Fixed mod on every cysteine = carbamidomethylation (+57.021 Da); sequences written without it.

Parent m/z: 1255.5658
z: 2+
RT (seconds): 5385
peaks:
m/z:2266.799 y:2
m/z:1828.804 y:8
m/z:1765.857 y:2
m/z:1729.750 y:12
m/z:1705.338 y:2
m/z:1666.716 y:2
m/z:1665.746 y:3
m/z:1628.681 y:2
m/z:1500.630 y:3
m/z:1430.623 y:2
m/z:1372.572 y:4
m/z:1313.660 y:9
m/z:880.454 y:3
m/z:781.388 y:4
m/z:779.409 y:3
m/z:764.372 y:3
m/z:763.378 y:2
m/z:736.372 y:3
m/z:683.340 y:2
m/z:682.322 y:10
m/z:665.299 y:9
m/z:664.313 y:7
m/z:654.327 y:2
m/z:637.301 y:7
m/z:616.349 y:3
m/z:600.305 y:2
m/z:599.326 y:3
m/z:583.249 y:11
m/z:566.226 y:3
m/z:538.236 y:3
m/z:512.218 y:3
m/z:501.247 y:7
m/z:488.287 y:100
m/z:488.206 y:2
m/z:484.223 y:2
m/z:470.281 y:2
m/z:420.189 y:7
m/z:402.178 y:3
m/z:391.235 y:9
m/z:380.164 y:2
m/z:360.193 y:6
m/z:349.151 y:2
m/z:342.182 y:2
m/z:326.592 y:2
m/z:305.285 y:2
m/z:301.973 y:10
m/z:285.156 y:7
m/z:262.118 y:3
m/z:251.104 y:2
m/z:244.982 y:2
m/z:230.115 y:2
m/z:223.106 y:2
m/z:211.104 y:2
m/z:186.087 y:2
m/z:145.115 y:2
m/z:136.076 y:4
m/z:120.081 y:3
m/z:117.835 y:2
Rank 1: YSFNAVVTQQDM(ox)DDTYQPPFK
ID confidence: firm, 99%
Modified residues: oxidation on M12 | Formula: C112H160N26O38S | Calculated mass: 2509.1108 Da | Error: +2.5 ppm | Cleavages seen: 13 of 20 | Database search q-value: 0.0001 | Order not shown by the fragments: Y1-S2, F3-N4, D11-D14, P19-K21
Annotation: 120.081 immonium F | 136.076 immonium Y | 186.087 int. NA | 223.106 a2 | 230.115 int. TQ | 251.104 b2 | 262.118 int. FN | 285.156 int. NAV | 342.182 int. PPF | 349.151 int. SFN | 380.164 b3-H2O | 391.235 y3 | 420.189 int. SFNA | 484.223 a4 | 488.287 y4 | 512.218 b4 | 566.226 b5-NH3 | 583.249 b5 | 599.326 y5-NH3 | 616.349 y5 | 654.327 a6 | 664.313 b6-H2O | 665.299 b6-NH3 | 682.322 b6 | 763.378 b7-H2O | 764.372 b7-NH3 | 779.409 y6 | 781.388 b7 | 880.454 y7 | 1372.572 y11 | 1500.630 y12 | 1628.681 y13 | 1665.746 y14-CH4SO | 1729.750 y14 | 1828.804 y15

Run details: Organism of origin: Arabidopsis thaliana. For digestion, trypsin was used. Mass spectrometer: Q Exactive HF. Fragmentation method: HCD.